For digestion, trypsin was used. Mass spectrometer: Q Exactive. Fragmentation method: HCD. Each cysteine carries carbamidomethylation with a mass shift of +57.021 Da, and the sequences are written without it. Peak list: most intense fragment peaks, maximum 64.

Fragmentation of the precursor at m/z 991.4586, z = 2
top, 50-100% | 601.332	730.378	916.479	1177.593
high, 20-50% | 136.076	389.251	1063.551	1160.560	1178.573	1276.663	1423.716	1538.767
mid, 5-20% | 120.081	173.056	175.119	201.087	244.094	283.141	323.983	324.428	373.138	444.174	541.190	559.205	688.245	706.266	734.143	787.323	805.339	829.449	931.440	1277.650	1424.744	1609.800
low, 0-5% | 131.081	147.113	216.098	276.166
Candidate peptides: {"DGAEADFVNFSVEPDITR": "99%"}
PTMs: none
Molecular formula: C86H128N22O32
Neutral mass: 1980.903 Da
Residues whose order the peaks leave open: D1-G2, P14-D15
Fragment matches: imm(F) (120.081), b2 (173.056), y1 (175.119), int AE (201.087), a3 (216.098), b3 (244.094), y2 (276.166), b4 (373.138), y3 (389.251), b5 (444.174), b6-H2O (541.190), b6 (559.205), y5 (601.332), b7 (706.266), y6 (730.378), b8-H2O (787.323), b8 (805.339), y7 (829.449), y8 (916.479), y9 (1063.551), y10-NH3 (1160.560), y10 (1177.593), y11 (1276.663), y12 (1423.716), y13 (1538.767), y14 (1609.800)